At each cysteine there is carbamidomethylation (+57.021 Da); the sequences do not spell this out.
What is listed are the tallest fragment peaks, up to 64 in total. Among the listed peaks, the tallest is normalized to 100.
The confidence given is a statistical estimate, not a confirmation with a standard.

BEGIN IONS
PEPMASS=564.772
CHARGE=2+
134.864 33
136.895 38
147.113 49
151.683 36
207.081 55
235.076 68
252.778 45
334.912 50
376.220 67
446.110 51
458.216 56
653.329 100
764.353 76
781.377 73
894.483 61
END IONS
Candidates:
#1 M(ox)SLQNYTQK, confident, 99%
Mods: oxidation on M1 | Molecular formula: C47H77N13O17S | Calculated mass: 1127.5281 Da | Bonds covered: 5 of 8
Interpreted peaks: y1 = 147.113 | a2 = 207.081 | b2 = 235.076 | y3 = 376.220 | y5 = 653.329 | y6-NH3 = 764.353 | y6 = 781.377 | y7 = 894.483

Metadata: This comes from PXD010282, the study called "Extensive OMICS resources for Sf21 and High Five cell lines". Species in the dataset: Spodoptera frugiperda and Trichoplusia ni. Experimental condition: strain: High Five; material: cells; extract: tryptic peptides, high pH reversed-phase prefractionated; method: MaxQuant Andromeda peak list, HCD FTMS. Protein digestion was performed with trypsin. The software merged each recognised isotope cluster into one peak at charge 1.